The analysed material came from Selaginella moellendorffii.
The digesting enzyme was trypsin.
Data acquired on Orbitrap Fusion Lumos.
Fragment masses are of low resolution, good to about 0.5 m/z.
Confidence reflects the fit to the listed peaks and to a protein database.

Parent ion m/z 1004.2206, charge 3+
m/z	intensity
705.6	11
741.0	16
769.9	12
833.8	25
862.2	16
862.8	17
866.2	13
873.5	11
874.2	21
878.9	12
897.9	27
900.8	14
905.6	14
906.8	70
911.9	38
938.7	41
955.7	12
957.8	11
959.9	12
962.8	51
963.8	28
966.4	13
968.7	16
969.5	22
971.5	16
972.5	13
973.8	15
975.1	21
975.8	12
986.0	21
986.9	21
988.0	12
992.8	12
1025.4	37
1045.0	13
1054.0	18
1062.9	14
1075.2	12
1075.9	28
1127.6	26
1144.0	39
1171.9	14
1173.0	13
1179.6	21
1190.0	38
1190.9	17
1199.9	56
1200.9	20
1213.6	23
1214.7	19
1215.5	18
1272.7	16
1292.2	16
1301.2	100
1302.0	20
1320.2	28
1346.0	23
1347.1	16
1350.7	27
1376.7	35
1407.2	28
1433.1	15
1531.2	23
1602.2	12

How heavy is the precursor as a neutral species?
The m/z less the proton mass (1.00728), all multiplied by 3, is 3009.640 Da.

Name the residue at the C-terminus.
K = lysine.

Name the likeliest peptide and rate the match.
VVLVGDAAHTVHPLAGQGVNLGFGDAAALIK 0.99

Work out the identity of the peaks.
ion	m/z
y9	905.6
y10	962.8
y11	1075.9
y12	1190.0
y14	1346.0
y16	1531.2
y17	1602.2
y19²⁺	906.8
y23²⁺	1144.0
y24²⁺	1179.6
y27²⁺	1301.2
y28²⁺	1350.7
y29²⁺	1407.2
b11	1062.9
b12	1199.9
b14²⁺	705.6
b16²⁺	769.9
b17²⁺	833.8
b19²⁺	911.9
b20²⁺	968.7
b21²⁺	1025.4
b22²⁺	1054.0
b23²⁺	1127.6
b25²⁺	1213.6
b28²⁺	1320.2
b29²⁺	1376.7
b30²⁺	1433.1
b20-H2O²⁺	959.9
y12-H2O or a12	1171.9
y12 isotope	1190.9
b12 isotope	1200.9
y14 isotope	1347.1

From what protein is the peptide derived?
Ubiquinone biosynthesis monooxygenase COQ6, mitochondrial (COQ6, D8R392), residues 321 to 351.